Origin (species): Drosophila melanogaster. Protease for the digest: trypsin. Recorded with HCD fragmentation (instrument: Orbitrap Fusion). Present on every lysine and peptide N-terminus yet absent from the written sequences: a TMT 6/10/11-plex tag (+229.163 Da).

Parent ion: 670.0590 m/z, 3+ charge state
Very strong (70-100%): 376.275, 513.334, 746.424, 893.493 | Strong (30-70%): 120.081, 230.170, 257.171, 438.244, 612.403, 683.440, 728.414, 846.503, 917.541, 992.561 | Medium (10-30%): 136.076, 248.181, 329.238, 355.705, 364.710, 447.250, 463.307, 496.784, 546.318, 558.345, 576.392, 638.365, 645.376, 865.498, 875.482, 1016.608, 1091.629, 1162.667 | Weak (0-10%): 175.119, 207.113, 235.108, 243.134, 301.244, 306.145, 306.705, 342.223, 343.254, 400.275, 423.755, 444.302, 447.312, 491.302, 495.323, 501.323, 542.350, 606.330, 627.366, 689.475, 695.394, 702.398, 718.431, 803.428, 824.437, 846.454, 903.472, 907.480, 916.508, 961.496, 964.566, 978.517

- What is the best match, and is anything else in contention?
  VATGSTFVVAYAVHK 99%

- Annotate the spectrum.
  120.081 = imm. F; 136.076 = imm. Y; 207.113 = internal-AY-CO; 230.170 = cleaved tag; 235.108 = internal-AY; 257.171 = y2 2+; 301.244 = a1; 306.145 = internal-AYA; 306.705 = y3 2+; 329.238 = b1; 342.223 = y4 2+; 376.275 = y1; 400.275 = b2; 423.755 = y5 2+; 495.323 = y2-H2O; 501.323 = b3; 513.334 = y2; 558.345 = b4; 612.403 = y3; 627.366 = b5-H2O; 645.376 = b5; 683.440 = y4; 718.431 = a6; 728.414 = b6-H2O; 746.424 = b6; 846.503 = y5; 865.498 = a7; 875.482 = b7-H2O; 893.493 = b7; 917.541 = y6; 964.566 = a8; 992.561 = b8; 1016.608 = y7; 1091.629 = b9; 1162.667 = b10

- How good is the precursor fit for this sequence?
  The calculated m/z comes out at 670.0592, for an error of -0.4 ppm.

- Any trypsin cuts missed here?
  It has none.